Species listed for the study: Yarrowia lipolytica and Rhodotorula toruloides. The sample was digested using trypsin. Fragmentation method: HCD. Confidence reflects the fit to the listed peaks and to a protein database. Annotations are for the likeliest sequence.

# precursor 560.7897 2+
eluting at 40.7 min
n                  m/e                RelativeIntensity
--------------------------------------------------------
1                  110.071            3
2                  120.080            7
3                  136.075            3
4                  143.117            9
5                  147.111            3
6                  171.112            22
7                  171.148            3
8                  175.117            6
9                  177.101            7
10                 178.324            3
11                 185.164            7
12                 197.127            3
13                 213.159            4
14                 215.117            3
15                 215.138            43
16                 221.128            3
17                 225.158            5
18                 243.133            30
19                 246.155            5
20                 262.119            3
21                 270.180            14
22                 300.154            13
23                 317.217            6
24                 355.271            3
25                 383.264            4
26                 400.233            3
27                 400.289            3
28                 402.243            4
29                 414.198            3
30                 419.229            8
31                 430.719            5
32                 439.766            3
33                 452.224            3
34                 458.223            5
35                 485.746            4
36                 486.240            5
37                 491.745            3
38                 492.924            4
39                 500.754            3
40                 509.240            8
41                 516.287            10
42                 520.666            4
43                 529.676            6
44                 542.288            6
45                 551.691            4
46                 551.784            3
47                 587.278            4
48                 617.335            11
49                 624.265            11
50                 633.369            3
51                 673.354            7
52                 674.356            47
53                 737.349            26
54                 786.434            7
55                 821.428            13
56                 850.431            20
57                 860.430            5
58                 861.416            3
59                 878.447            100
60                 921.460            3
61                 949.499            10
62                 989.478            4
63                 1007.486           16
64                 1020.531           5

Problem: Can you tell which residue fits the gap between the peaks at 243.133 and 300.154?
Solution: Spacing 57.021 -> glycine (G), residue mass 57.021.

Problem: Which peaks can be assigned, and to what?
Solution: 175.117: y1 +R, 246.155: y2 +A, 402.243: y4 +GV, 516.287: y5 +N, 617.335: y6 +T, 674.356: y7 +G, 821.428: y8 +F, 878.447: y9 +G, 1007.486: y10 +E, 243.133: b2 +LE, 300.154: b3 +G, 860.430: y9-H2O, 861.416: y9-NH3, 430.719: y9-H2O²⁺, 989.478: y10-H2O, 587.278: b6-H2O, 215.138: a2, 551.784: precursor-H2O²⁺, 143.117: internal VA-CO, 171.112: internal VA, 262.119: internal GFG, 120.080: imm. F

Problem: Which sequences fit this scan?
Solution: LEGFGTNGVAR
Confidence: 99%

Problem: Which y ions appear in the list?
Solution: y1, y2, y4, y5, y6, y7, y8, y9 and y10.

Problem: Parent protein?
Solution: Regulator of chromosome condensation 1/beta-lactamase-inhibitor protein II (FGENESH: predicted gene_2.214, A0A0K3C676, Rhodotorula toruloides), residues 398 to 408.

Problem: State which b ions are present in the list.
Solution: b2 and b3.

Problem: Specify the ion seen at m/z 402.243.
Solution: m/z 402.243 is assigned as y4, that is, the last 4 residues (GVAR), charge 1+.